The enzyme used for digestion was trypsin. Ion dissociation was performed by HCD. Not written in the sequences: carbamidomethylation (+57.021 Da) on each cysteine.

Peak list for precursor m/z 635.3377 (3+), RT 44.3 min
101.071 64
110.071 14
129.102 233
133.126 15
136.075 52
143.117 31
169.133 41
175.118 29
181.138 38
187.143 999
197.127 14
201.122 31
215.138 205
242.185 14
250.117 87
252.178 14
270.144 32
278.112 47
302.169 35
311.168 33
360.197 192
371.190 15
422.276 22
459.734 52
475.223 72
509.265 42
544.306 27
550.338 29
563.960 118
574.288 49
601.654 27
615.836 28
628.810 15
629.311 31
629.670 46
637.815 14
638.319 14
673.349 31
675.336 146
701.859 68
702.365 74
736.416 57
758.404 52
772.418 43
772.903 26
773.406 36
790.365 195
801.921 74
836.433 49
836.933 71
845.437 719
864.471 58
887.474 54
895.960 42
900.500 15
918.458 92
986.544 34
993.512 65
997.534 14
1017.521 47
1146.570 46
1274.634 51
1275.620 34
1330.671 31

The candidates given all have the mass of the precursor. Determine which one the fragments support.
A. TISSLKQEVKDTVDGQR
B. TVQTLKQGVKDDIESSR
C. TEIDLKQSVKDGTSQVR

The answer is A.

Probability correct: 99%
Peak assignments:
187.14,a2
845.44,y15^2
215.14,b2
790.37,y7
360.20,y3
675.34,y6
563.96,y15^3
918.46,y8
801.92,y14^2
702.37,y12^2 isotope
475.22,y4
836.93,y15-NH3^2
701.86,y12^2
101.07,immonium Q
887.47,b8
459.73,y8^2
758.40,y13^2
1274.63,y11
574.29,y5
836.43,y15-H2O^2
1017.52,y9
629.67,parent-NH3^3
1146.57,y10
509.27,y9^2
773.41,b14^2 isotope
302.17,b3
986.54,b9
629.31,y11-NH3^2
201.12,internal IS
175.12,y1
601.65,y16^3
772.90,b14^2
371.19,b4-H2O
628.81,y11-H2O^2
197.13,b2-H2O
242.19,internal LK
638.32,y11^2 isotope
637.82,y11^2